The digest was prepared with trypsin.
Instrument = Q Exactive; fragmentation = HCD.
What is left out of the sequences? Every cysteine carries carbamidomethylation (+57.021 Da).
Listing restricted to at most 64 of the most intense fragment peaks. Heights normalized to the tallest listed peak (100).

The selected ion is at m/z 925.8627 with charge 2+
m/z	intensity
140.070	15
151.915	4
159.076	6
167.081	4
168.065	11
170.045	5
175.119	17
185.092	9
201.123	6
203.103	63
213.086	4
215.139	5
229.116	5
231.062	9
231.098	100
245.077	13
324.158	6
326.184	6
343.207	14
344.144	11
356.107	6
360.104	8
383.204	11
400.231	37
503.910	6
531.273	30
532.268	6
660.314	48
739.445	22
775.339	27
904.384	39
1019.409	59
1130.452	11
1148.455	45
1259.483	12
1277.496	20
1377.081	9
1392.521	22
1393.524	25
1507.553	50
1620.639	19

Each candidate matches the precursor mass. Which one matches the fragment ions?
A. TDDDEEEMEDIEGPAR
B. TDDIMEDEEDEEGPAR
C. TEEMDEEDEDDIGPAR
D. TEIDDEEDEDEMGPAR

D (TEIDDEEDEDEMGPAR).

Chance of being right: 99%
Peak identities:
175.119  y1
201.123  internal ID-CO
203.103  a2
213.086  b2-H2O
229.116  internal ID
231.062  internal DD
231.098  b2
245.077  internal DE
326.184  y3-NH3
343.207  y3
344.144  internal IDD
360.104  internal DDE
383.204  y4-NH3
400.231  y4
531.273  y5
660.314  y6
775.339  y7
904.384  y8
1019.409  y9
1130.452  y10-H2O
1148.455  y10
1259.483  y11-H2O
1277.496  y11
1392.521  y12
1393.524  y12 13C
1507.553  y13
1620.639  y14